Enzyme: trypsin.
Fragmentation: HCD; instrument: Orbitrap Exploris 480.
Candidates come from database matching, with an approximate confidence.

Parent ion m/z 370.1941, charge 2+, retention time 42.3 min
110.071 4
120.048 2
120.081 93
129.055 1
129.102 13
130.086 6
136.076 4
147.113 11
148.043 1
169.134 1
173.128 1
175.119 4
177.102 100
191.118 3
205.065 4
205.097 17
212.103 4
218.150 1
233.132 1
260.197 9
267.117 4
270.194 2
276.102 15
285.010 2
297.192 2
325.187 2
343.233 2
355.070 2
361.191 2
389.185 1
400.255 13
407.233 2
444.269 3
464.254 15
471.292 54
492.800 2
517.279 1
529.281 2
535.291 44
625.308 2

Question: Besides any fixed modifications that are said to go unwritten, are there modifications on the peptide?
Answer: Yes, the peptide is modified: oxidation on M5.

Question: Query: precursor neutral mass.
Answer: Taking the proton mass 1.00728 off the m/z and then multiplying by 2 gives 738.374 Da.

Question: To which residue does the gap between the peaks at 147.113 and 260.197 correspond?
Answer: The gap comes to 113.084. The residue that fits is leucine or isoleucine (L/I), residue mass 113.084.

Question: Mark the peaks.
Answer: 147.113 (y(1)) | 260.197 (y(2)) | 407.233 (y(3)) | 464.254 (y(4)) | 535.291 (y(5)) | 205.097 (b(2)) | 129.102 (y(1)-H2O) | 130.086 (y(1)-NH3) | 343.233 (y(3)-CH4SO) | 400.255 (y(4)-CH4SO) | 471.292 (y(5)-CH4SO) | 529.281 (b(6)-CH4SO) | 177.102 (a(2)) | 361.191 (prec-H2O^2+) | 205.065 (internal GM(+15.99)) | 276.102 (internal AGM(+15.99)) | 389.185 (internal AGM(+15.99)I) | 120.081 (Imm-F)

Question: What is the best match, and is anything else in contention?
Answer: GFAGM(+15.99)IK (very strong)

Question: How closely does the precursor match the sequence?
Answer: The error is +0.3 ppm, given a calculated m/z of 370.1940.

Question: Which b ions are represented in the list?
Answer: b2.

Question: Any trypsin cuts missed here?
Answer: No missed sites.